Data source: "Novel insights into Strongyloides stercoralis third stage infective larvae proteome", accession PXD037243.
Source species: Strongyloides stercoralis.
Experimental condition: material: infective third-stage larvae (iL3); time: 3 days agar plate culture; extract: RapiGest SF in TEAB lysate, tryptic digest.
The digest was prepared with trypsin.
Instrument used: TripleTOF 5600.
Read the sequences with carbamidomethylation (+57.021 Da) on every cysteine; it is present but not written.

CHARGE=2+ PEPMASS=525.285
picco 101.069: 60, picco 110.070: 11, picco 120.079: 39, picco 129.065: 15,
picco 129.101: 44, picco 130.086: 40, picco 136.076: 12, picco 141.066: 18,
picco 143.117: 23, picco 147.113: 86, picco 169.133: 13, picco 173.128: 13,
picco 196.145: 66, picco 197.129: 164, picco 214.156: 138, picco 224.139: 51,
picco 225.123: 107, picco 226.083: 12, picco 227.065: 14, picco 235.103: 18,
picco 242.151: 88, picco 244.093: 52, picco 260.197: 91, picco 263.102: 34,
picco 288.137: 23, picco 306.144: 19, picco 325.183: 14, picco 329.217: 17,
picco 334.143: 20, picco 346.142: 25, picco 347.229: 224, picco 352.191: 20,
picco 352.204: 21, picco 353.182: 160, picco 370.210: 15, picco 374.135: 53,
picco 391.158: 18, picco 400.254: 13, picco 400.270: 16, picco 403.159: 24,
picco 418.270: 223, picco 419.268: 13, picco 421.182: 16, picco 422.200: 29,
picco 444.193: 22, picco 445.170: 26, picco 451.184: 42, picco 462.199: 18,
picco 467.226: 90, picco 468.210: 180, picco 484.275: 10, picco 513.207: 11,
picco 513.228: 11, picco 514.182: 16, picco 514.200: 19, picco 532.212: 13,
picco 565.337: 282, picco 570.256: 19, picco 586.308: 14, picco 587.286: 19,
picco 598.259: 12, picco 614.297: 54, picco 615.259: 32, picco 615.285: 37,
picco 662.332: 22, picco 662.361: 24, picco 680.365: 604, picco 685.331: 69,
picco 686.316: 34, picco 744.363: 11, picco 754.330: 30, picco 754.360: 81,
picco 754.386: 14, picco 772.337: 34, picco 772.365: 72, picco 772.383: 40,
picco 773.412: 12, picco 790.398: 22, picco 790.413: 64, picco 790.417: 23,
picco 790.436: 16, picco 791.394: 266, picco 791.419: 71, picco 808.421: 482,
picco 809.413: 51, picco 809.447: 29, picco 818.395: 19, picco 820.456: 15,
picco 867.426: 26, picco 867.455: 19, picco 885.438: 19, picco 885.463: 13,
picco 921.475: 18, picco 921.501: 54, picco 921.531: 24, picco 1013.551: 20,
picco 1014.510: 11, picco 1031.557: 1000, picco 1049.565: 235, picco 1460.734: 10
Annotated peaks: 147.113 [y(1)]; 260.197 [y(2)]; 347.229 [y(3)]; 418.270 [y(4)]; 565.337 [y(5)]; 680.365 [y(6)]; 808.421 [y(7)]; 921.501 [y(8)]; 242.151 [b(2)]; 370.210 [b(3)]; 129.101 [y(1)-H2O]; 130.086 [y(1)-NH3]; 329.217 [y(3)-H2O]; 400.254 [y(4)-H2O]; 662.361 [y(6)-H2O]; 790.413 [y(7)-H2O]; 791.394 [y(7)-NH3]; 224.139 [b(2)-H2O]; 225.123 [b(2)-NH3]; 352.204 [b(3)-H2O]; 353.182 [b(3)-NH3]; 467.226 [b(4)-H2O]; 468.210 [b(4)-NH3]; 614.297 [b(5)-H2O]; 615.285 [b(5)-NH3]; 685.331 [b(6)-H2O]; 686.316 [b(6)-NH3]; 772.365 [b(7)-H2O]; 885.438 [b(8)-H2O]; 101.069 [a(1)]; 214.156 [a(2)]; 1049.565 [prec]; 244.093 [int(QD)]; 263.102 [int(DF)]; 288.137 [int(FAS-H2O)]; 306.144 [int(FAS)]; 334.143 [int(DFA)]; 462.199 [int(QDFA)]; 120.079 [imm(F)]
Matches:
- QLQDFASLK [confident]
Modified residues: none | Elemental formula: C47H76N12O15 | Theoretical neutral mass: 1048.5553 Da | Bond coverage: 8 of 8 | Stretches of unproven order: none